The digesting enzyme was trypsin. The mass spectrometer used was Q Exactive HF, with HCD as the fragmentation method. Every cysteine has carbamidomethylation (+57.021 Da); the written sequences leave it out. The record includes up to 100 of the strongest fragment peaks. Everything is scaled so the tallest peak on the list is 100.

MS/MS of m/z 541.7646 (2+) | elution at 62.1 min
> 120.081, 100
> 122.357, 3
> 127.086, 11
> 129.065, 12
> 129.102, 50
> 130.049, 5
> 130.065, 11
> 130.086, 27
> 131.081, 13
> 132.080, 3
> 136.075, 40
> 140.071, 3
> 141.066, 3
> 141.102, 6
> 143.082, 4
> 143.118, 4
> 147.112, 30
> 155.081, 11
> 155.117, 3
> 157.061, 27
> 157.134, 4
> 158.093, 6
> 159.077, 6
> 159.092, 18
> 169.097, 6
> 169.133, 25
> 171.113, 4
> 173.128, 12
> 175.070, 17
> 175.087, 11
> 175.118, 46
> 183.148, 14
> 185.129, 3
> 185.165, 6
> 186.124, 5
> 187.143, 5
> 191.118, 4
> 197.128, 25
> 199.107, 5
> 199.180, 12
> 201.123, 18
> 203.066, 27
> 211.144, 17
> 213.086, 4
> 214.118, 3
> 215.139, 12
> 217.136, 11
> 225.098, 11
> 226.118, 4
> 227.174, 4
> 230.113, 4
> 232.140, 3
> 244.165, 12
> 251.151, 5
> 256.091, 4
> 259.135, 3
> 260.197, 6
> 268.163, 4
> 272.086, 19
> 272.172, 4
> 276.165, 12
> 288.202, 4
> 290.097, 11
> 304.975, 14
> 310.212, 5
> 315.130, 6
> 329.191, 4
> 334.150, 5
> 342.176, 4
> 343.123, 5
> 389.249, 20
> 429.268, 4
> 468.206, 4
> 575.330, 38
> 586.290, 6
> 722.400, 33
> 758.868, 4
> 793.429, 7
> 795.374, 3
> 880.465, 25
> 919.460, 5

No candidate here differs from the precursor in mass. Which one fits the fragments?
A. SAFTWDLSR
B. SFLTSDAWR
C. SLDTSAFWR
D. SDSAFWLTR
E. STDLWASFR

Result: D, SDSAFWLTR.

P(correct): 0.99
Fragment matches:
ion	m/z
immonium F	120.081
y1-NH3	158.093
immonium W	159.092
a2	175.070
y1	175.118
b2	203.066
b3-H2O	272.086
y2	276.165
b3	290.097
b4-H2O	343.123
y3	389.249
y4	575.330
y5	722.400
y6	793.429
y7	880.465